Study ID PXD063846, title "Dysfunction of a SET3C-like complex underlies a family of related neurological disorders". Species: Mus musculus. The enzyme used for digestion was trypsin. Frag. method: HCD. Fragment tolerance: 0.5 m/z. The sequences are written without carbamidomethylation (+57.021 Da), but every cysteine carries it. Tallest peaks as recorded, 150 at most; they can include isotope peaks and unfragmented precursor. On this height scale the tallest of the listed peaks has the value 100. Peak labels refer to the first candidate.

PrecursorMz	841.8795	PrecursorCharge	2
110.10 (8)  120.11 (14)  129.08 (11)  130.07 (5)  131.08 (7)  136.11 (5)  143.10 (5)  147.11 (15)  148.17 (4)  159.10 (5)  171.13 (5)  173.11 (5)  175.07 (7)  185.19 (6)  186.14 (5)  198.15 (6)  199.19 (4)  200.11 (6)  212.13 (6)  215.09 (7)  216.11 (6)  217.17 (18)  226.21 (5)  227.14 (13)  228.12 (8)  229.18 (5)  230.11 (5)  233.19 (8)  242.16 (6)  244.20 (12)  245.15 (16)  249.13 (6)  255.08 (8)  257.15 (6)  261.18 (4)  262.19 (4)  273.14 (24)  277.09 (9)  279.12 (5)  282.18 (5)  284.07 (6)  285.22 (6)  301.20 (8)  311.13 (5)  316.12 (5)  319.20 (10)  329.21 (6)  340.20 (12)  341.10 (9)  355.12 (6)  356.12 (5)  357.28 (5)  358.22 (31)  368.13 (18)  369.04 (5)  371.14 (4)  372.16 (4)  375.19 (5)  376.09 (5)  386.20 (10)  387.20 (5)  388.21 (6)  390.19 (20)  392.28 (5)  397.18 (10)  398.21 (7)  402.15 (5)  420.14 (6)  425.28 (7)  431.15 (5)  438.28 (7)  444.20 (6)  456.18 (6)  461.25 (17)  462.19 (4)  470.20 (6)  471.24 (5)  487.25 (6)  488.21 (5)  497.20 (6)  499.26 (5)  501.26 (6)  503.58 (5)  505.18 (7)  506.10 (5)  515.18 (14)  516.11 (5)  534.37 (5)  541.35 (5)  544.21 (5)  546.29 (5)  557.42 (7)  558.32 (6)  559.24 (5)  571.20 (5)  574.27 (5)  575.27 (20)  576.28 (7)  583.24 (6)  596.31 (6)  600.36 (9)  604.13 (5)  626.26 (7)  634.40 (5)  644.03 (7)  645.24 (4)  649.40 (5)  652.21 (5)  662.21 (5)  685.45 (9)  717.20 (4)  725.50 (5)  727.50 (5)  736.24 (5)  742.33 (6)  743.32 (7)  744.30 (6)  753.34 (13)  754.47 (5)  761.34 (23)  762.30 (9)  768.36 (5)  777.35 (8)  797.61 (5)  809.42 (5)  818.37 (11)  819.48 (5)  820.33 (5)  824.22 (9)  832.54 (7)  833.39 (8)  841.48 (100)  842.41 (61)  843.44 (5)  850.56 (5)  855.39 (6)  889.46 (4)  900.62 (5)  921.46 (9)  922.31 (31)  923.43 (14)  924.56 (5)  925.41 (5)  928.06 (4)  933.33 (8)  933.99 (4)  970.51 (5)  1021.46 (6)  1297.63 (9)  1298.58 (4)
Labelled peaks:
- 147.11: y1
- 262.19: y2
- 319.20: y3
- 390.19: y4
- 461.25: y5
- 576.28: y6
- 762.30: y7
- 922.31: y8
- 1021.46: y9
- 1297.63: y11
- 216.11: b3
- 273.14: b4
- 386.20: b5
- 761.34: b8
- 921.46: b9
- 129.08: y1-H2O
- 372.16: y4-H2O
- 444.20: y5-NH3
- 198.15: b3-H2O
- 255.08: b4-H2O
- 368.13: b5-H2O
- 515.18: b6-H2O
- 743.32: b8-H2O
- 131.08: a2
- 358.22: a5
- 245.15: a4 or y2-NH3
- 120.11: Imm-F
- 369.04: b5-H2O 13C
- 462.19: y5 13C
- 516.11: b6-H2O 13C
- 923.43: y8 13C
- 1298.58: y11 13C
Candidate sequences: {"GTGGIFEVCWN[Deamidated]AAGDK": "95%"}
Theoretical neutral mass: 1681.7406 Da
Error: +2.3 ppm
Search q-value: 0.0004
Organism: Mus musculus
Observed mass: 1681.744 Da
Stretches of unproven order: G1-G3, F6-E7